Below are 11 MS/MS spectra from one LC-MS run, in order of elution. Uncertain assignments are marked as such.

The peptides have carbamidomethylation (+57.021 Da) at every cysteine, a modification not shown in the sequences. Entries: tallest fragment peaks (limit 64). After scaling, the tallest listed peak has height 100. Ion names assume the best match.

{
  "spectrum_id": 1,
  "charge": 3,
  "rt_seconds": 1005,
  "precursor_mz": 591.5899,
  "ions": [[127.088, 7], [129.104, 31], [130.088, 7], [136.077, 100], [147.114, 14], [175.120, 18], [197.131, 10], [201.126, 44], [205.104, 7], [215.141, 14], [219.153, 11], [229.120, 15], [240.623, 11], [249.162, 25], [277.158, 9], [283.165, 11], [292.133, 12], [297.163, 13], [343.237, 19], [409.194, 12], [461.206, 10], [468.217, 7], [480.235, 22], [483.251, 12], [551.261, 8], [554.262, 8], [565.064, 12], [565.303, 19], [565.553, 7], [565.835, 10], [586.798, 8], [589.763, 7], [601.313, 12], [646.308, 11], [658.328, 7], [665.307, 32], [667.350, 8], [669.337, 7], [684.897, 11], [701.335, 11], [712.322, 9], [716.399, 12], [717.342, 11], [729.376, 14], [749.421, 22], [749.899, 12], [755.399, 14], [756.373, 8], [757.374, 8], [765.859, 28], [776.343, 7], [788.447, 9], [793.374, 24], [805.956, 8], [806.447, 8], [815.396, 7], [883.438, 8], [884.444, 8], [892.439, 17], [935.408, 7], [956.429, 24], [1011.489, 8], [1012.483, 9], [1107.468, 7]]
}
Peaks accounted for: y1 +R (175.120) | y4 +HNG (483.251) | y5 +Y (646.308) | y6 +A (717.342) | y8 +SM (935.408) | y8^2 (468.217) | y10 +GD (1107.468) | y11^2 +A (589.763) | y14^2 +SGT (712.322) | Imm-Y (136.077)
Peptide: EGYSGTAGDSMAYHNGR (90%)
Formula: C72H105N23O28S | Explained intensity: 21%

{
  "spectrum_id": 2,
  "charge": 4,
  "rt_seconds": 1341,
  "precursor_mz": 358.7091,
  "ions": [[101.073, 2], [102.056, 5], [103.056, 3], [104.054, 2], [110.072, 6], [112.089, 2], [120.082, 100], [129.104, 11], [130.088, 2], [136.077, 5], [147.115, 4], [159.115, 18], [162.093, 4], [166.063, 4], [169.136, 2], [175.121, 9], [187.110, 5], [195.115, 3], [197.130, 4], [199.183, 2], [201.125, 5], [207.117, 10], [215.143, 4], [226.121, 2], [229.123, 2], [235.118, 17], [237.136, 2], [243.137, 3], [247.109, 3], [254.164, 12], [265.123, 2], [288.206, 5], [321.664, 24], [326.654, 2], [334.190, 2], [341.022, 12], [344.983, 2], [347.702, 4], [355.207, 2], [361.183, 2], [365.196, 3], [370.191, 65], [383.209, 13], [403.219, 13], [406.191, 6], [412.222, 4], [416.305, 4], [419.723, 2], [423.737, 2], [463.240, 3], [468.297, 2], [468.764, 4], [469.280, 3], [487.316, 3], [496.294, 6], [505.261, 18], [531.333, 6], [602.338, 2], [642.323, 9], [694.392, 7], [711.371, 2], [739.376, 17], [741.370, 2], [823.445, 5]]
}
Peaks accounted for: y1 +R (175.121) | y2 +L (288.206) | y3 +K (416.305) | y4 +D (531.333) | y5 +Y (694.392) | y5^2 (347.702) | y6 +E (823.445) | y6^2 (412.222) | y7^2 +I (468.764) | b2 +RP (254.164) | b3 +E (383.209) | b4 +L (496.294) | y6-18^2 (403.219) | b2-17 (237.136) | b3-18 (365.196) | a3 (355.207) | a4 (468.297) | Imm-E (102.056) | Imm-R-17 (112.089) | Imm-Y (136.077)
Peptide: RPELIEYDKLR (99%)
Formula: C64H106N18O19 | Explained intensity: 22%

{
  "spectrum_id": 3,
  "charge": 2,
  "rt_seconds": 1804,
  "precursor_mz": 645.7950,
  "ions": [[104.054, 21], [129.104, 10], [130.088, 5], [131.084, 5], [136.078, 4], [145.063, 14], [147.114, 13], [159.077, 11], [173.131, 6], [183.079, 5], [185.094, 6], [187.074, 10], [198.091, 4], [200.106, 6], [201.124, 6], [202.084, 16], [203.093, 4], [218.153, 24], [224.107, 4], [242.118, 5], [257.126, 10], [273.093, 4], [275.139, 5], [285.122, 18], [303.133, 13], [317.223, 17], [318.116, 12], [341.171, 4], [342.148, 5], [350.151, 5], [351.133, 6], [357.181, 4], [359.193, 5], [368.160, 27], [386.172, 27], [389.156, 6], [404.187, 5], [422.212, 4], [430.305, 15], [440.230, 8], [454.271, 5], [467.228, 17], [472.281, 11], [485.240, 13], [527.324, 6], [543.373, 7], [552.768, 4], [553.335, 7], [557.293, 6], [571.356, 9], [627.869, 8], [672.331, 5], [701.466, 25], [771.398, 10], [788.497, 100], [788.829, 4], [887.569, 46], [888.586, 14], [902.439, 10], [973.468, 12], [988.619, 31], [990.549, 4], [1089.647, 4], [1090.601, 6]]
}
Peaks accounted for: y1 +K (147.114) | y4 +HCL (557.293) | y5 +D (672.331) | y6 +V (771.398) | y7 +M (902.439) | y8 +A (973.468) | y9^2 +M (552.768) | b2 +DA (187.074) | b3 +M (318.116) | b4 +A (389.156) | y1-18 (129.104) | y1-17 (130.088) | a2 (159.077) | Imm-M (104.054)
Peptide: DAMAMVDHCLK (85%); or none of these (15%)
Formula: C52H87N15O17S3 | Explained intensity: 18%

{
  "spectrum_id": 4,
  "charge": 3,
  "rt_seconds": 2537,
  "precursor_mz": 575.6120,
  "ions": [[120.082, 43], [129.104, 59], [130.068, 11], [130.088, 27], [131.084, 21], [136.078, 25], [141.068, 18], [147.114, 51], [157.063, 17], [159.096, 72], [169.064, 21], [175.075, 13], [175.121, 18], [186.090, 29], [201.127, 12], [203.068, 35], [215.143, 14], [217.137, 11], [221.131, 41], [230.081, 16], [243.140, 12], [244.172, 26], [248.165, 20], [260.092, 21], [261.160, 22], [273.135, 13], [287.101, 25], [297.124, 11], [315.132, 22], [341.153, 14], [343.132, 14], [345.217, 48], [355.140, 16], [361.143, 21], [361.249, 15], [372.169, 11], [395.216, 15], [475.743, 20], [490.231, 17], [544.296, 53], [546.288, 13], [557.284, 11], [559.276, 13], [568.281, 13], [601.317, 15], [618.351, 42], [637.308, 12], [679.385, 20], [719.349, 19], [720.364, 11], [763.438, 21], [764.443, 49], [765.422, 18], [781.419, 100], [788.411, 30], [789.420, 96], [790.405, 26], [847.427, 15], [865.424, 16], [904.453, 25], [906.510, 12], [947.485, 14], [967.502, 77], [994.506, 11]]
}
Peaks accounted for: y1 +K (147.114) | y5 (719.349) | y6 +K (847.427) | y7 +F (994.506) | y1-18 (129.104) | y1-17 (130.088) | y2-17^2 (130.068) | Imm-F (120.082)
Peptide: QENMDLFKEQWEK (65%); or none of these (35%)

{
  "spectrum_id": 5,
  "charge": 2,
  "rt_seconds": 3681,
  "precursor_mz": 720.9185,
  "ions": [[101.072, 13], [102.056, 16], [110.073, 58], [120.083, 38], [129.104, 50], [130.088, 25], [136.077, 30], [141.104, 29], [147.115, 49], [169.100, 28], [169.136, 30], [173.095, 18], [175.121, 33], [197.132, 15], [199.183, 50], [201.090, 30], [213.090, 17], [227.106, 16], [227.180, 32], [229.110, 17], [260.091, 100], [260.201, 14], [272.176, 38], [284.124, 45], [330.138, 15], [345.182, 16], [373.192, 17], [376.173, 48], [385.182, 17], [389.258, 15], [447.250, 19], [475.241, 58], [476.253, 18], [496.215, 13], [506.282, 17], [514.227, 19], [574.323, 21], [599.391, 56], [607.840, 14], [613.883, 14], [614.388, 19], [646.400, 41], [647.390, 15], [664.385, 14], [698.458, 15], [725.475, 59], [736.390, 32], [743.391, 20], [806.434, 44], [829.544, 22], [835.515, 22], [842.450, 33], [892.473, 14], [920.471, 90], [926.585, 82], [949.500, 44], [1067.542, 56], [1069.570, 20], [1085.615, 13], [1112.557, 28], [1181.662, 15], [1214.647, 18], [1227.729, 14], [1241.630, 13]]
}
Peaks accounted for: y1 +K (147.115) | y2 +I (260.201) | y5 +PEL (599.391) | y6 +V (698.458) | y7 +H (835.515) | y9 +SY (1085.615) | y10 +E (1214.647) | y10^2 (607.840) | y11^2 +L (664.385) | b2 +LL (227.180) | b6 (743.391) | b7 +V (842.450) | y1-18 (129.104) | y1-17 (130.088) | a2 (199.183) | Imm-E (102.056) | Imm-H (110.073) | Imm-Y (136.077)
Peptide: LLESYHVPELIK (95%)
Formula: C68H109N15O19 | Explained intensity: 28%

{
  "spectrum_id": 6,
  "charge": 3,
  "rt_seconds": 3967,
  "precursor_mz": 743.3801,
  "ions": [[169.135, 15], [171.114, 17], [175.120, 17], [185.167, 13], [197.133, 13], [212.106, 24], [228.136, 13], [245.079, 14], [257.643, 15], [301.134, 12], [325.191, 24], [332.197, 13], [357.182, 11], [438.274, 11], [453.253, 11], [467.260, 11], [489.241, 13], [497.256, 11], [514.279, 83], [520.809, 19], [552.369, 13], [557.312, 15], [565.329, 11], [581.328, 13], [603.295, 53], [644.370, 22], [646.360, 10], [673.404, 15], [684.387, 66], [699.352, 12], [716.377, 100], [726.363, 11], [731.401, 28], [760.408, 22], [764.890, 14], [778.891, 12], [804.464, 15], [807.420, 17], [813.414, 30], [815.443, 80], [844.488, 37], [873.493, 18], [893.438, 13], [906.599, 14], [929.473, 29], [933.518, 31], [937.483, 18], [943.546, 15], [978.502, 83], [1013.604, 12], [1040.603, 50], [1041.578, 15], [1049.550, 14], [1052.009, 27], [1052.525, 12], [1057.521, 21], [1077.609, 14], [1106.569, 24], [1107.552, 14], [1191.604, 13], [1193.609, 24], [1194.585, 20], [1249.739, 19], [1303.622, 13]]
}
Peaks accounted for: y1 +R (175.120) | y4 +PQN (514.279) | y4^2 (257.643) | y6 +GL (684.387) | y8 +NM (929.473) | y9 +Q (1057.521) | b2 +AV (171.114) | b3 +G (228.136) | b4 +E (357.182) | b9 (937.483) | y4-17 (497.256) | int PNI (325.191) | int PNIQ (453.253)
Peptide: AVGEPNIQQYAQNMGLPQNR (90%)
Formula: C94H150N30O31S | Explained intensity: 23%

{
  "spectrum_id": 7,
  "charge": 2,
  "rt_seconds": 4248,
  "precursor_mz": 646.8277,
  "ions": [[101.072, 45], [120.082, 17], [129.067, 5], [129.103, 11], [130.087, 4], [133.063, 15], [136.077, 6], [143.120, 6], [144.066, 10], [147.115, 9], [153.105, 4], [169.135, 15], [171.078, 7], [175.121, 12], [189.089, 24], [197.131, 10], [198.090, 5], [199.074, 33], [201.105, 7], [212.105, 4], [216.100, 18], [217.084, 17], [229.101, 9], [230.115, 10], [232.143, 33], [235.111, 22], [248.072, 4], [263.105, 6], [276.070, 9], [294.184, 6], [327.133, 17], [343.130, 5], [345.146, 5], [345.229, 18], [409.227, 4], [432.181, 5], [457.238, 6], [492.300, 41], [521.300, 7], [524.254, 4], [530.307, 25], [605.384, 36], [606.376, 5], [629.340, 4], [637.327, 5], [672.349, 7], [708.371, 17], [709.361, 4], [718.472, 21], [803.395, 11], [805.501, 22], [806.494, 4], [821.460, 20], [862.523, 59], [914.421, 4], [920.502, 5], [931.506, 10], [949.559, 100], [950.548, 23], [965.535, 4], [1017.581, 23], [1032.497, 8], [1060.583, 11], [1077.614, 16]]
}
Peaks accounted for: y1 +R (175.121) | y3 +SF (409.227) | y4 +D (524.254) | y5 +I (637.327) | y6 +A (708.371) | y7 +I (821.460) | y8 +V (920.502) | y9 +P (1017.581) | b2 +DC (276.070) | a2 (248.072) | Imm-F (120.082)
Peptide: DCPVIAIDSFR (90%)
Formula: C56H89N15O18S | Explained intensity: 13%

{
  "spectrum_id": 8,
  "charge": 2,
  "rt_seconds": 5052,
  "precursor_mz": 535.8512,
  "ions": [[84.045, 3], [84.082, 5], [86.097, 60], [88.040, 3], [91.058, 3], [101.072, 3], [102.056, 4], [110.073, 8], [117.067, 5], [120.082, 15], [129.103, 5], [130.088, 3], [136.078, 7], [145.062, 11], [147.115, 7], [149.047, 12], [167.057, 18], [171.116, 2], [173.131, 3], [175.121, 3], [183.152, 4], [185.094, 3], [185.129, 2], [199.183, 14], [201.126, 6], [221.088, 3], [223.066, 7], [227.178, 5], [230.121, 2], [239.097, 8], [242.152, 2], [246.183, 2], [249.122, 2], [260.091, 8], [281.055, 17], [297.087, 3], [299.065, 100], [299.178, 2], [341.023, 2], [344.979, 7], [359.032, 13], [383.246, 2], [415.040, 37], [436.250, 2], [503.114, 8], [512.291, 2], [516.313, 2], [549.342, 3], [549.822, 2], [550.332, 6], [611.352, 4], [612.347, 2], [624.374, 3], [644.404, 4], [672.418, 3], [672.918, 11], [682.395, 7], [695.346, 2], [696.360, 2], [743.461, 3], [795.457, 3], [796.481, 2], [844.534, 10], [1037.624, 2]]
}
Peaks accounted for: -
Peptide: unknown

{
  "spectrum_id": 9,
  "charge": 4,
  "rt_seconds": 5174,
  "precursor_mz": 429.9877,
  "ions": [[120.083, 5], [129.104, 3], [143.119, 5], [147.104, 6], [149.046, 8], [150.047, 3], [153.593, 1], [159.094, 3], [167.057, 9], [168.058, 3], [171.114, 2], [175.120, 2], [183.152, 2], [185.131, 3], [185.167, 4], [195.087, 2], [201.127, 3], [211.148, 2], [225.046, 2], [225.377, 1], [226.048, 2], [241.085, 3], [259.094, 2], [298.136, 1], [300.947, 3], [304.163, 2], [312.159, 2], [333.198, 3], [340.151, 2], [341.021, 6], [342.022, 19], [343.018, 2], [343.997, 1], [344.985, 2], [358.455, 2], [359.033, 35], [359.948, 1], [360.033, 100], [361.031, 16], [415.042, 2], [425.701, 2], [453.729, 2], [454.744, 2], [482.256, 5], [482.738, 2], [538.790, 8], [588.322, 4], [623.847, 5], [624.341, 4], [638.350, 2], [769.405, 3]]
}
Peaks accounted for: y2 +WK (333.198) | y6 (769.405) | y9^2 +LGH (538.790) | y10^2 +V (588.322) | y11^2 +A (623.847) | b2 +EE (259.094) | b12^2 (624.341) | y1-18 (129.104) | b2-18 (241.085) | b3-18 (340.151) | Imm-W (159.094)
Peptide: EEVLAVLGHELGHWK (90%)
Formula: C79H121N21O22 | Explained intensity: 12%

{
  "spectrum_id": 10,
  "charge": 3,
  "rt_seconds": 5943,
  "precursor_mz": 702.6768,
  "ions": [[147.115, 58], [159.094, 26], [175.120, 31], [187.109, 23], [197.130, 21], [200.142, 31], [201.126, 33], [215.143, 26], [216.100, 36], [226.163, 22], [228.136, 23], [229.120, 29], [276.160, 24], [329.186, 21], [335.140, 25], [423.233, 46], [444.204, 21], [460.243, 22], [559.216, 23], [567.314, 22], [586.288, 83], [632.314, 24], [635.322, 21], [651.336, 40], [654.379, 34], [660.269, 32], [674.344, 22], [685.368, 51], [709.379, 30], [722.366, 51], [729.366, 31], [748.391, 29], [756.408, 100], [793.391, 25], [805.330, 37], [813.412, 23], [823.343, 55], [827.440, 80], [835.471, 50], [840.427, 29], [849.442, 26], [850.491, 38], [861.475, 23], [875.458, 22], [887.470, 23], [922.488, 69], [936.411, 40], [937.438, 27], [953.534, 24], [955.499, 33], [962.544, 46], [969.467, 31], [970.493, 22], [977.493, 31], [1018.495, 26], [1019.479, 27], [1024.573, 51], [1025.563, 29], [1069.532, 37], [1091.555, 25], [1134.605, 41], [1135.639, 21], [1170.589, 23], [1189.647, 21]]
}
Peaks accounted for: y1 +K (147.115) | y2 +E (276.160) | y3 +F (423.233) | y4 +Y (586.288) | y5 +V (685.368) | y6 +A (756.408) | y7 +A (827.440) | y8 +Q (955.499) | y9 +N (1069.532) | y10 +T (1170.589) | b5 (559.216) | b6 +T (660.269) | b7 +Y (823.343) | b8 +I (936.411) | b7-18 (805.330) | b9-18 (1019.479) | int ITN (329.186)
Peptide: DPTNMTYITNQAAVYFEK (99%)
Formula: C94H140N22O31S | Explained intensity: 36%

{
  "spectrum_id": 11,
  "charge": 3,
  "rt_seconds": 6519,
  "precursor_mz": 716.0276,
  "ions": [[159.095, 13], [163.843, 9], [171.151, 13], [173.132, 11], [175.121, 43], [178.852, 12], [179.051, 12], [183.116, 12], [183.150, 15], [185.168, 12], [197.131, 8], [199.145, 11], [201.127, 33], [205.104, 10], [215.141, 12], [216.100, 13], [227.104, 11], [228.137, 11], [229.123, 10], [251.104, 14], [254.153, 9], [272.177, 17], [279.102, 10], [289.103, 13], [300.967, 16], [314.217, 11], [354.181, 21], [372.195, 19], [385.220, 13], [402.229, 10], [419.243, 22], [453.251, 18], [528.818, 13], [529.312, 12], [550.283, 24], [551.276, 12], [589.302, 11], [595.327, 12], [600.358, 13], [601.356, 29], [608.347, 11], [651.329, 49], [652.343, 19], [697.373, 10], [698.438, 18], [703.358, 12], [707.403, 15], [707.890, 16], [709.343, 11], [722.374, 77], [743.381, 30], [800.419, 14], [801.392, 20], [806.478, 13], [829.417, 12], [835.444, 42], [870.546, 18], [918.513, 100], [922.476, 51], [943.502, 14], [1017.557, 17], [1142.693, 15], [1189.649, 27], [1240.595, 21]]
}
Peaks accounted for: y1 +R (175.121) | y2 +P (272.177) | y3 +F (419.243) | y4 +M (550.283) | y5 +T (651.329) | y6 +A (722.374) | y7 +L (835.444) | y8 +S (922.476) | y11 +GNF (1240.595) | b4 (372.195) | b8 (743.381) | y14-17^2 (801.392) | b4-18 (354.181) | b5-18 (453.251)
Peptide: AAQTVGNTYGNFSLATMFPR (99%)
Formula: C95H144N26O29S | Explained intensity: 37%

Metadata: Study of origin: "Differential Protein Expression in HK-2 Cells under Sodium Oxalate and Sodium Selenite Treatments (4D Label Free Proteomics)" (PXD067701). The material is from Homo sapiens. Recorded for this sample: strain: HK-2; material: cells. The digestion used trypsin. The instrument was Q Exactive, and the fragmentation method was HCD.